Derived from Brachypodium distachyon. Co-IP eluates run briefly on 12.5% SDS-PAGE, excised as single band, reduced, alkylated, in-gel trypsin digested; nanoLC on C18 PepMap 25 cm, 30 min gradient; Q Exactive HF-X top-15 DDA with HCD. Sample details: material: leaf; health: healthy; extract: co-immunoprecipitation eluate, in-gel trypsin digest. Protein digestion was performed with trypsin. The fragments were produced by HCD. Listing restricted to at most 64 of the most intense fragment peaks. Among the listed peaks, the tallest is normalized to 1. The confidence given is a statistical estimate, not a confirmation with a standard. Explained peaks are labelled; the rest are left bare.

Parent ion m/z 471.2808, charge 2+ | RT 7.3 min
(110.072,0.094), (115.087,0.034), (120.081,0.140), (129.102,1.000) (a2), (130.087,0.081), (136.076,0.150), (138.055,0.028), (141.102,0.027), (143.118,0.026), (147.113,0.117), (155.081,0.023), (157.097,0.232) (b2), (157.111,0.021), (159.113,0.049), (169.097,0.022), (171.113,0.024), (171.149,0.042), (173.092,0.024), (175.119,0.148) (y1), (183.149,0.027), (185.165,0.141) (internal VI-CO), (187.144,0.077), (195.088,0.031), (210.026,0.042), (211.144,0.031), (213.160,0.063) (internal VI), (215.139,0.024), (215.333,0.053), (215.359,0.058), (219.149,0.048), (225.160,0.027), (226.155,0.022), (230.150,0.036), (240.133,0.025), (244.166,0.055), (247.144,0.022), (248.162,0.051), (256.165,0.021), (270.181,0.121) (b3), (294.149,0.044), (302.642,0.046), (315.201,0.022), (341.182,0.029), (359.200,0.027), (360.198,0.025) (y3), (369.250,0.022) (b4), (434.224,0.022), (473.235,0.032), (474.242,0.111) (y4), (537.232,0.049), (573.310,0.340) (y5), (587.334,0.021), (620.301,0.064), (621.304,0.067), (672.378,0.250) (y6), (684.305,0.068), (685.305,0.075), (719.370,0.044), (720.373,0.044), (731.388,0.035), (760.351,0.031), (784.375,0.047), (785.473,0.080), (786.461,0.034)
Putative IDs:
1. GVIVVNNAR (confidence 99%)
Elemental formula: C40H72N14O12 | Precursor mass error: +1.7 ppm | Intensity explained: 50% | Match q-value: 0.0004 | Organism: Brachypodium distachyon